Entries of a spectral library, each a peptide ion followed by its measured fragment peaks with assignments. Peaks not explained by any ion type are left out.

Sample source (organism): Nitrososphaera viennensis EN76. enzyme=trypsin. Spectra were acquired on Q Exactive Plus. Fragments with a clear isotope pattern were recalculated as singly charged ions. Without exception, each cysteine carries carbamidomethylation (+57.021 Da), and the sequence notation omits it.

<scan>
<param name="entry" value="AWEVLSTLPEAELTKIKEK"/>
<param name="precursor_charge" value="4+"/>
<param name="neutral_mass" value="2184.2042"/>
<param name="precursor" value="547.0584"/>
<mz_values>159.09 199.11 201.12 227.10 229.12 230.13 230.15 258.12 258.15 276.16 298.14 316.13 387.17 404.25 415.20 427.18 486.24 517.33 530.32 571.32 599.32 645.43 668.34 746.48 769.39 988.61 1059.64 1285.74</mz_values>
<intensity_values>0.05 0.15 0.07 0.21 0.03 0.12 0.03 0.32 0.02 0.04 0.10 0.06 0.20 0.08 0.02 0.06 0.16 0.07 0.07 0.03 0.12 0.03 0.03 0.02 0.03 0.03 0.16 1.00</intensity_values>
<annotation>"imm W" "int PE-CO" "int LS" "int PE" "int EV" "a2" "int TK" "b2" "y2-H2O" "y2" "int PEA" "int WE" "b3" "y3" "int WEV" "int PEAE" "b4" "y4" "y9^2" "a5" "b5" "y5" "b6-H2O" "y6" "b7-H2O" "y8" "y9" "y11"</annotation>
</scan>
Certainty: 99%

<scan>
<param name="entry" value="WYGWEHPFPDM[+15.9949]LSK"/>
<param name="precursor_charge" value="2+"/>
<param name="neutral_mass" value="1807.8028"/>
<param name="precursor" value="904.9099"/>
<mz_values>129.10 130.09 147.11 159.09 234.14 267.11 322.15 407.17 510.21 642.35 706.34 789.41 831.36 859.35 872.91 886.46 950.46</mz_values>
<intensity_values>0.76 0.20 1.00 0.32 1.00 0.16 0.65 0.26 0.22 0.50 0.65 0.18 0.35 0.47 0.44 0.22 0.96</intensity_values>
<annotation>"y1-H2O" "y1-NH3" "y1" "imm W" "y2" "int EH" "a2" "b3" "int GWEH" "y6-CH4SO" "y6" "y7-CH4SO" "a6" "b6" "precursor-CH4SO^2" "y8-CH4SO" "y8"</annotation>
</scan>
Certainty: 99%

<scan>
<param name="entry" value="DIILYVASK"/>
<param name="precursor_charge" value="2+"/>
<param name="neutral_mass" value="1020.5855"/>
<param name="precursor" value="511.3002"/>
<mz_values>72.08 84.08 86.10 88.04 129.10 136.08 147.11 199.18 201.12 227.17 229.12 234.14 249.16 263.14 277.16 305.18 342.20 376.22 390.24 404.25 567.31 680.40 793.48</mz_values>
<intensity_values>0.11 0.03 0.81 0.01 0.12 0.06 0.02 0.11 1.00 0.06 0.33 0.09 0.03 0.02 0.02 0.18 0.03 0.07 0.03 0.08 0.22 0.24 0.14</intensity_values>
<annotation>"imm V" "imm K-NH3" "imm L/I" "a1" "y1-H2O" "imm Y" "y1" "int II-CO" "a2" "int II" "b2" "y2" "int LY-CO" "int YV" "int LY" "y3" "b3" "int LYV" "int ILY" "y4" "y5" "y6" "y7"</annotation>
</scan>
Certainty: 99%